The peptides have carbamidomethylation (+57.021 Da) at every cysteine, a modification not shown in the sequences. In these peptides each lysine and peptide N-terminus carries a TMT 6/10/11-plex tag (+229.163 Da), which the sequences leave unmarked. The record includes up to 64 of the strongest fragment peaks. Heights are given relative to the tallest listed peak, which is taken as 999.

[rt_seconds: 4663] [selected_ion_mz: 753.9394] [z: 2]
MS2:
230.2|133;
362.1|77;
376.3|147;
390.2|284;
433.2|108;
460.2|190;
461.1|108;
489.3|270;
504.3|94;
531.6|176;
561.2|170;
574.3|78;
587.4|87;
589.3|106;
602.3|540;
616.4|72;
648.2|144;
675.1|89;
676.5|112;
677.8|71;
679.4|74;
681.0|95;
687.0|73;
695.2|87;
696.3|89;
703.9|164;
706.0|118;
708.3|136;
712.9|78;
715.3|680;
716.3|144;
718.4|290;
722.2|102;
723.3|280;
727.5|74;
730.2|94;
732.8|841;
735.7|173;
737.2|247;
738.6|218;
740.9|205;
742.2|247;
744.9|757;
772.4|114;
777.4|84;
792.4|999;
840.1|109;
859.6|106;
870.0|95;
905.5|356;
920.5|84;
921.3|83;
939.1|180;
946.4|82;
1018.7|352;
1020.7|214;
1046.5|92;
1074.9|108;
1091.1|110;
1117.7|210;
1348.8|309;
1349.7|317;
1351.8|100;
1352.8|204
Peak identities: y1 +K 376.3, y2 +G 433.2, y3 +A 504.3, y5 +SG 648.2, y7 +GS 792.4, y8 +I 905.5, y9 +L 1018.7, y10 +V 1117.7, b1 +C 390.2, b2 +V 489.3, b3 +L 602.3, b4 +I 715.3, b5 +G 772.4, b6 +S 859.6, b7 +S 946.4, y6-NH3 718.4, a1 362.1, a3 574.3, p-H2O++ 744.9, b4 isotope 716.3
Rank 1: CVLIGSSGAGK - 99%
Modified residues: only the fixed ones | Calculated mass: 1505.8641 Da | Bond coverage: 10 of 10 | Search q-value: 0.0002 | Taxon: Paratrimastix pyriformis | Order not fixed by the main ion series: none

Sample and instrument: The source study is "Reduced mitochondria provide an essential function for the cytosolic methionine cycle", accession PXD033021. The material is from Paratrimastix pyriformis. Conditions of this sample: material: cells; tmt channels: differential centrifugation subcellular fractions (LOPIT). Protease: trypsin. The spectra come from Orbitrap Fusion, and fragmentation was by CID. MS2 resolution: low (0.5 m/z tolerance).